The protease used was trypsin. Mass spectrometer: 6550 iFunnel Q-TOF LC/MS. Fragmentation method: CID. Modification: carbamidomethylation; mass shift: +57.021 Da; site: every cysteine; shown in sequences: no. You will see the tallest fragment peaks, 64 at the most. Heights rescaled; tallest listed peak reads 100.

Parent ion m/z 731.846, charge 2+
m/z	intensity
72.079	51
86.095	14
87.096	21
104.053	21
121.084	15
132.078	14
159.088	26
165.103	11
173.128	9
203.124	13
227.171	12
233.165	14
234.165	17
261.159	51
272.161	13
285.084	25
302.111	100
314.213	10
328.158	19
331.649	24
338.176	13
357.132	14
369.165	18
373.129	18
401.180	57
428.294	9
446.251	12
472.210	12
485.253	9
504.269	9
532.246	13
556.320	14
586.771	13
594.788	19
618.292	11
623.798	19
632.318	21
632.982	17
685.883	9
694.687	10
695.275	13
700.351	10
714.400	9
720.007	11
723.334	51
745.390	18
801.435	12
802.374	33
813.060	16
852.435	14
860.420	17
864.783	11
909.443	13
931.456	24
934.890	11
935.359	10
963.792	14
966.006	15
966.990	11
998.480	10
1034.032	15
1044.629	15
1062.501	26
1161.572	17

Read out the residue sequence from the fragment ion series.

For the precursor at m/z 731.846 in charge state 2+, the neutral mass is 1461.677 Da.

Starting from water plus a proton (19.018), the y series reads from the C-terminus:
y2 338.176: +319.158 = perhaps R + Y (order unknown)
y3 485.253: +147.077 = F
y4 632.318: +147.065 = F
y5 745.390: +113.072 = L/I
y6 860.420: +115.030 = D
y7 931.456: +71.036 = A
y8 1062.501: +131.045 = M
y9 1161.572: +99.071 = V
Intact peptide (MH+) less the final y ion: 301.11 = perhaps D + W (order unknown)

We read the b series from the N-terminus, starting from a proton (1.007):
b2 302.111: +301.104 = perhaps D + W (order unknown)
b3 401.180: +99.069 = V

These steps get as far as (301.104 Da)VMADLFF(319.158 Da), leaving the gaps open. Read L as L or I.

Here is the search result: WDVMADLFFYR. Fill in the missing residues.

WD accounts for the 301.104 gap (calc. 301.106).
YR accounts for the 319.158 gap (calc. 319.164).
Calculated mass 1461.675 Da; observed 1461.677 Da.

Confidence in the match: 0.99
Assigned peaks: 72.079: Imm-V, 86.095: Imm-L/I, 104.053: Imm-M, 159.088: Imm-W, 302.111: b2, 338.176: y2, 401.180: b3, 485.253: y3, 632.318: y4, 723.334: parent-NH3++, 745.390: y5, 860.420: y6, 931.456: y7, 1062.501: y8, 1161.572: y9